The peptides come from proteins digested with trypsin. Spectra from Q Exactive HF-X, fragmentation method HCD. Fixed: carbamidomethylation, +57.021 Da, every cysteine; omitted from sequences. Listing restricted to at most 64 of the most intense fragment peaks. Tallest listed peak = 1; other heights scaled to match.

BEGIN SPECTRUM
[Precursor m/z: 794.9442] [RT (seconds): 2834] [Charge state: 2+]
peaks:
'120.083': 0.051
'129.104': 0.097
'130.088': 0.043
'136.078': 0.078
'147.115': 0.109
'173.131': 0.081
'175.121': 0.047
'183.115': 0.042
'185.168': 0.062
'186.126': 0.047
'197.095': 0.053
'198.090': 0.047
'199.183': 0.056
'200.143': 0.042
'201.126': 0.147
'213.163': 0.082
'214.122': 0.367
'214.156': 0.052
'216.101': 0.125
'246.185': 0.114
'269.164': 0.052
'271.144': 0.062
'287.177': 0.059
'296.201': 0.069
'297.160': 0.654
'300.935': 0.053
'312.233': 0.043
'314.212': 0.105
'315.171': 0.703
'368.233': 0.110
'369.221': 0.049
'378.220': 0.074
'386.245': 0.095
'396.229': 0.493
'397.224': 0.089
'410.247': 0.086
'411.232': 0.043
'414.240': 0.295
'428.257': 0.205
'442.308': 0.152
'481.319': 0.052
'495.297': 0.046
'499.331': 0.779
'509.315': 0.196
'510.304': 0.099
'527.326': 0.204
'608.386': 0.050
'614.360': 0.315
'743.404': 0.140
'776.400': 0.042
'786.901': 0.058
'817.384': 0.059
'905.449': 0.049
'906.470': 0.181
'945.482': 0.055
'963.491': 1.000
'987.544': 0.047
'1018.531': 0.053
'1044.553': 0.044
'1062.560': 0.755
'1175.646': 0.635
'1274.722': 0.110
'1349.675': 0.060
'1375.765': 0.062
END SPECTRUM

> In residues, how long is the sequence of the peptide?
It has 15 residues.

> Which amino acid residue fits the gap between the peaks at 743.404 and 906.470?
With a residue mass of 163.063, tyrosine (Y) matches the gap of 163.066.

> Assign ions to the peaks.
129.104: y1-H2O; 130.088: y1-NH3; 136.078: immonium Y; 147.115: y1; 173.131: internal TV-CO; 183.115: internal TV-H2O; 185.168: internal VI-CO; 186.126: a2; 197.095: b2-NH3; 198.090: internal NT-H2O; 201.126: internal TV; 213.163: internal VI; 214.122: b2; 216.101: internal NT; 246.185: y2; 287.177: a3; 296.201: internal PVV; 297.160: b3-H2O; 312.233: internal VIV; 314.212: internal TVI; 315.171: b3; 386.245: a4; 396.229: b4-H2O; 414.240: b4; 428.257: internal NTVI; 442.308: y4; 499.331: y5; 509.315: b5-H2O; 510.304: b5-NH3; 527.326: b5; 608.386: b6-H2O; 614.360: y6; 743.404: y7; 906.470: y8; 945.482: y9-H2O; 963.491: y9; 1044.553: y10-H2O; 1062.560: y10; 1175.646: y11; 1274.722: y12; 1375.765: y13

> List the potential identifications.
VNTVIVGYEN[Deamidated]GPVVK [very high, 99%]

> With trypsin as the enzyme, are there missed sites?
Zero.